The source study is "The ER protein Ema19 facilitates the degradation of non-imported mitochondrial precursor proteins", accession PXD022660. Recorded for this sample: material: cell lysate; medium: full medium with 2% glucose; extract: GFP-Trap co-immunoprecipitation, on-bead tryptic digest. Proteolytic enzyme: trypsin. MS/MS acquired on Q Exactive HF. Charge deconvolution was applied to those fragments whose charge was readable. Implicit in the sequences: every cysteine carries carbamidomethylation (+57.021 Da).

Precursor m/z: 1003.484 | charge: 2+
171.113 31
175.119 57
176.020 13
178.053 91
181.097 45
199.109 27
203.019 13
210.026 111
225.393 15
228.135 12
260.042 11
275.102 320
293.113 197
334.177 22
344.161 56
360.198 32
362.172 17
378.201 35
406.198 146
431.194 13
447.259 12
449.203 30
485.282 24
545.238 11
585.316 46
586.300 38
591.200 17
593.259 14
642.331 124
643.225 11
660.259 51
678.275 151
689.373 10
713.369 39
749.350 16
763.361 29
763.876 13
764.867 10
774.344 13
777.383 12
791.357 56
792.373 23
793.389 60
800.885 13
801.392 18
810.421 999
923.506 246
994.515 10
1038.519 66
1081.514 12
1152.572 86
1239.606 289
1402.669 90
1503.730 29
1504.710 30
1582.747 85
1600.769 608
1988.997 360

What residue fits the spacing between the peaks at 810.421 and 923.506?
The residue mass of leucine or isoleucine (L/I) is 113.084, which matches the gap of 113.085.

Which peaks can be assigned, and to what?
175.119: y1 +R
360.198: y3 +GQ
642.331: y6 +GPQ
713.369: y7 +A
810.421: y8 +P
923.506: y9 +L
1152.572: y11 +ND
1239.606: y12 +S
1402.669: y13 +Y
1503.730: y14 +T
1600.769: y15 +P
800.885: y15²⁺
293.113: b2 +[+42.0106]-SY
406.198: b3 +L
793.389: y8-NH3
1582.747: y15-H2O
792.373: y15-NH3²⁺
275.102: b2-H2O
749.350: b6-H2O
378.201: a3
171.113: internal PT-CO
181.097: internal PT-H2O
199.109: internal PT
344.161: internal PTY-H2O
362.172: internal PTY
449.203: internal PTYS
678.275: internal PTYSND
801.392: y15²⁺ 13C

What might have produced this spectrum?
[+42.0106]-SYLPTYSNDLPAGPQGQR [confident]

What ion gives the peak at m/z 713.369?
The peak at m/z 713.369 is the ion y7, which here means the last 7 residues (AGPQGQR), charge 1+.

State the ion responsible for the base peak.
The ion observed at m/z 810.421 is y8. It represents the last 8 residues (PAGPQGQR), charge 1+.

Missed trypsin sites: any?
Missed sites: 0.

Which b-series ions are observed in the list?
b2 and b3.